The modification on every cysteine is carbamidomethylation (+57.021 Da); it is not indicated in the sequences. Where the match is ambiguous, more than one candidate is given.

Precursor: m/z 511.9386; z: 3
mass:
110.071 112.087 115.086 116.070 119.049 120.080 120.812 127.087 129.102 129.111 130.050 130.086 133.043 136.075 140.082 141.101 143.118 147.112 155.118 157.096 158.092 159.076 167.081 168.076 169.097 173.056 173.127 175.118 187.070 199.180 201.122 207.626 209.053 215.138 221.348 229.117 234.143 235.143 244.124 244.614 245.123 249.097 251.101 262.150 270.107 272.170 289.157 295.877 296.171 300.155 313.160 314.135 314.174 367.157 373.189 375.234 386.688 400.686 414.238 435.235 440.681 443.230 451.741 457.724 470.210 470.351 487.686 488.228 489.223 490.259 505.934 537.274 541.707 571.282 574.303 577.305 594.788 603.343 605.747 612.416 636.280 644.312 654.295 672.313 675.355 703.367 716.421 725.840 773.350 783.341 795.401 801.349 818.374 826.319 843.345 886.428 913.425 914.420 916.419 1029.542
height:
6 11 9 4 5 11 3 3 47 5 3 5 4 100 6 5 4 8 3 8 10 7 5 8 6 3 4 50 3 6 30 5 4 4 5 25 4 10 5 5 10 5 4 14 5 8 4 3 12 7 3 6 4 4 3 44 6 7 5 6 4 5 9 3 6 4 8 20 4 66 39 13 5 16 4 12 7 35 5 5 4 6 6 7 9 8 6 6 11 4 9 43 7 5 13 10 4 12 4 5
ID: QGYRPSELLDLSR (99%)
Molecular formula: C66H108N20O22; Theoretical neutral mass: 1532.7947 Da; Error: -0.5 ppm; Explained intensity: 57%; Bonds covered: 8 of 12; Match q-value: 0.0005; Taxon: Nitrospira moscoviensis; Order taken from the database: G2-R4, P5-E7
Fragment ions: immonium R-NH3 = 112.09; immonium Y = 136.08; a2 = 158.09; b2-H2O = 168.08; int. LS-CO = 173.13; y1 = 175.12; int. LS = 201.12; int. LD = 229.12; b4-H2O²⁺ = 244.12; b4-NH3²⁺ = 244.61; y2-NH3 = 245.12; y2 = 262.15; int. PSE = 314.14; y3 = 375.23; b7-H2O²⁺ = 400.69; y7-H2O²⁺ = 414.24; b8-NH3²⁺ = 457.72; b4-NH3 = 488.23; y4 = 490.26; precursor-H2O³⁺ = 505.93; b10-H2O²⁺ = 571.28; y5 = 603.34; b6-NH3 = 672.31; y12²⁺ = 703.37; y6 = 716.42; b7-NH3 = 801.35; b7 = 818.37; b8-NH3 = 914.42; y9 = 1029.54

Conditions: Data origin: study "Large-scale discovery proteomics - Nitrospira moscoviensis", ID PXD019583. This one is from Nitrospira moscoviensis. The sample: run type: fraction series; strain: M-1; genome: NZ_CP011801.1; material: cells; medium: NOB mineral salts medium with nitrite; setting: membrane bioreactor, steady state; extract: soluble protein fraction, high pH reversed-phase fractionated; fraction: high pH fraction 3. Protein digestion was performed with trypsin. Run on Q Exactive.